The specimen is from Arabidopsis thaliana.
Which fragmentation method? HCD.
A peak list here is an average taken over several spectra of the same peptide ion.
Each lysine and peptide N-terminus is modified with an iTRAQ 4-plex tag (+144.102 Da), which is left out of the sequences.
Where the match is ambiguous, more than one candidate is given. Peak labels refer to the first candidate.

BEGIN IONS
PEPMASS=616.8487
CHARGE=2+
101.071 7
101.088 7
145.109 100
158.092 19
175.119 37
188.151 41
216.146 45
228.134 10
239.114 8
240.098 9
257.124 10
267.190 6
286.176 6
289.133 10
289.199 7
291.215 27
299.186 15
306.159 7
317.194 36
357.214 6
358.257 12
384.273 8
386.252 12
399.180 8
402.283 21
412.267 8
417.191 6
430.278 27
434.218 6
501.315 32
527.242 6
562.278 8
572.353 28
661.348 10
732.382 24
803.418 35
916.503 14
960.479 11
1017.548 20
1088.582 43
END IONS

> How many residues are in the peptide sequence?
The peptide has 10 residues.

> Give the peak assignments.
175.119 is y1 +R, 306.159 is y2 +M, 434.218 is y3 +Q, 562.278 is y4 +Q, 661.348 is y5 +V, 732.382 is y6 +A, 803.418 is y7 +A, 916.503 is y8 +L, 1017.548 is y9 +T, 216.146 is b1 +A, 317.194 is b2 +T, 430.278 is b3 +L, 501.315 is b4 +A, 572.353 is b5 +A, 158.092 is y1-NH3, 289.133 is y2-NH3, 417.191 is y3-NH3, 299.186 is b2-H2O, 412.267 is b3-H2O, 188.151 is a1, 289.199 is a2, 402.283 is a3, 228.134 is internal-VQ, 257.124 is internal-QQ, 286.176 is internal-TLA, 357.214 is internal-TLAA, 101.071 is Imm-Q, 145.109 is whole tag

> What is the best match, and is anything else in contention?
ATLAAVQQMR (99%)

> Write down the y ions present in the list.
y1, y2, y3, y4, y5, y6, y7, y8 and y9.

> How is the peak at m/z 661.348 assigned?
The identity of the m/z 661.348 peak is y5: the last 5 residues (VQQMR), charge 1+.

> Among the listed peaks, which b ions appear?
b1, b2, b3, b4 and b5.

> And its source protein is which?
Small ribosomal subunit protein uS5c (rps5, P93014), residues 276 to 285.